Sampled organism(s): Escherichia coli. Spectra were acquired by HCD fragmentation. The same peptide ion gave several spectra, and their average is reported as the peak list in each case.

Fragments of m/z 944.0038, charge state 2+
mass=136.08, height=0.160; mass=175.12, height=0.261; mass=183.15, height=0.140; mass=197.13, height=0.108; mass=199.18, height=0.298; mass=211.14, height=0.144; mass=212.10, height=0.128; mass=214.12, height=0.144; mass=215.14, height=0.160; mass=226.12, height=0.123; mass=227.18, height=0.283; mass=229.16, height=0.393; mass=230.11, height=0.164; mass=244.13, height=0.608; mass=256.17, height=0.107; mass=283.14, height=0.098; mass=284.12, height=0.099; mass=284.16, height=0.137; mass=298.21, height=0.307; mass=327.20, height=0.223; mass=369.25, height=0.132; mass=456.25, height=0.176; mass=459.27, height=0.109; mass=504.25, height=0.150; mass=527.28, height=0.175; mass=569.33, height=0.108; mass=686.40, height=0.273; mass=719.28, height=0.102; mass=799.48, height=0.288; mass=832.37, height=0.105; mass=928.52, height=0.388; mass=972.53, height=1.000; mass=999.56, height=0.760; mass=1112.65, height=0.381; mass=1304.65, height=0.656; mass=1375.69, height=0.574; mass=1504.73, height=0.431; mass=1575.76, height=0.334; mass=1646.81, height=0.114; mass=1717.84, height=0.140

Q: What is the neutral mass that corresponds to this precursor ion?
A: The expression (m/z − 1.00728) × 2 evaluates to 1885.993 Da.

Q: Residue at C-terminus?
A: R = arginine.

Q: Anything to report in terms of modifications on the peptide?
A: Yes. Mods: dioxidation on C8.

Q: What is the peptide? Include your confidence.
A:
#1 LIAAAEAC(diox)IAELNLNAVR, probability 0.99

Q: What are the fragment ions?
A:
y1 175.12
a2 199.18
AAA internal 214.12
b2 227.18
IAA internal 256.17
b3 298.21
IAAA internal 327.20
b4 369.25
y4 459.27
b6 569.33
y6 686.40
y7 799.48
y8 928.52
y9 999.56
y10 1112.65